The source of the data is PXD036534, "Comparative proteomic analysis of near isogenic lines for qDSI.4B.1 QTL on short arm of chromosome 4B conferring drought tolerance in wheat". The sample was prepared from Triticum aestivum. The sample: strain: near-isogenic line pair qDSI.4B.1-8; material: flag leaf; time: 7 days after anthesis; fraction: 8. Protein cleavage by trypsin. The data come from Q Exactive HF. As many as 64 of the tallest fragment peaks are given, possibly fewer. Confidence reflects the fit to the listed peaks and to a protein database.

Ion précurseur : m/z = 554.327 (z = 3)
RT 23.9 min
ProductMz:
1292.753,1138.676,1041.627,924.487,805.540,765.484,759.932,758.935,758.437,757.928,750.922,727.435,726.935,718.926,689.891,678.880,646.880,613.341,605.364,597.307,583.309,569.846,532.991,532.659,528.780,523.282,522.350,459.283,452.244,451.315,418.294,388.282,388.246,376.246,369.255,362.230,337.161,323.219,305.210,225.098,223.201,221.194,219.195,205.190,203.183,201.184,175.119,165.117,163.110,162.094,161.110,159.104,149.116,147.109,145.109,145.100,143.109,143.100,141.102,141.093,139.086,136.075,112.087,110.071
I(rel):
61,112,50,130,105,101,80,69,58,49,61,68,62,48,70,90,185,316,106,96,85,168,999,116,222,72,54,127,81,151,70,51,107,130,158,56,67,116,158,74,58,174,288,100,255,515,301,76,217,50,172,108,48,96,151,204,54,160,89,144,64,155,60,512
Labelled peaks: y1 +R 175.119, y4 +SAK[iTRAQ8plex] 765.484, y6 +YI 1041.627, y7 +P 1138.676, y7²⁺ 569.846, y8²⁺ +A 605.364, b1 +[iTRAQ8plex]-M[Oxidation] 452.244, b2 +A 523.282, b2-CH4SO 459.283, p-CH4SO³⁺ 532.991, imm(R-NH3) 112.087, imm(Y) 136.075, intact tag 305.210
Call: [iTRAQ8plex]-M[Oxidation]APYISAK[iTRAQ8plex]R
Est. probability: 0.90
Modified residues: an iTRAQ 8-plex tag on the N-terminus, oxidation on M1 and an iTRAQ 8-plex tag on K8; Elemental formula: C60[13C]14H125N19[15N]2O19S; Calculated monoisotopic mass: 1659.9592 Da; Cleavages seen: 5 of 8; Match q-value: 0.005; Residues whose order the peaks leave open: Y4-I5, S6-K8